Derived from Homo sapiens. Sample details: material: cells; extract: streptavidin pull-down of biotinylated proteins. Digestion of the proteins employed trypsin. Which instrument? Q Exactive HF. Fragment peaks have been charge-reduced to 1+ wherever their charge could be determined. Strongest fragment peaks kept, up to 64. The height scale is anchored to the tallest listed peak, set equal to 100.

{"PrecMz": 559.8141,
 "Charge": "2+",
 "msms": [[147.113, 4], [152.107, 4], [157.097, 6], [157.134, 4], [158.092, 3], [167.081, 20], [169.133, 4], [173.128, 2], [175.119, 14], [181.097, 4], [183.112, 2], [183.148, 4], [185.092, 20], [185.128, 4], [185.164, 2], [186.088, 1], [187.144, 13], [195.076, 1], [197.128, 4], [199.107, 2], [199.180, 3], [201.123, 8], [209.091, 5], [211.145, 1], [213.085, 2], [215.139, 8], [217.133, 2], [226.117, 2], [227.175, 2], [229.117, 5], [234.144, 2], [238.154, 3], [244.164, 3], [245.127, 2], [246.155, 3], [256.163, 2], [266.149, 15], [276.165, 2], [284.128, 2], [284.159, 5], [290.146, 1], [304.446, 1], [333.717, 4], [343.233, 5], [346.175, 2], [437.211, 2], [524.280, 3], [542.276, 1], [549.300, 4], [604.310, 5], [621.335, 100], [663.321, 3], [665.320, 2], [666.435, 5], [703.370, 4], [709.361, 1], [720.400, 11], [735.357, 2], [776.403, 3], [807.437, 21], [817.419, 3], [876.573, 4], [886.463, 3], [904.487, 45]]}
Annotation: 157.097 = internal PS-CO, 158.092 = y1-NH3, 167.081 = internal PS-H2O, 175.119 = y1, 181.097 = internal TP-H2O, 185.092 = internal PS, 187.144 = a2, 197.128 = b2-H2O, 199.107 = internal TP, 215.139 = b2, 217.133 = internal PF-CO, 245.127 = internal PF, 266.149 = internal PSV-H2O, 276.165 = y2, 284.159 = internal PSV, 346.175 = internal PFT, 524.280 = y4, 604.310 = y5-NH3, 621.335 = y5, 703.370 = y6-NH3, 720.400 = y6, 807.437 = y7, 904.487 = y8
Assignment: LTPSVPFTTR (prob. 0.99)
Calculated mass: 1117.6132 Da
Precursor error: +0.4 ppm
Matched intensity: 72%
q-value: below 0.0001
Measured neutral mass: 1117.614 Da
Order not fixed by the main ion series: L1-T2, F7-T8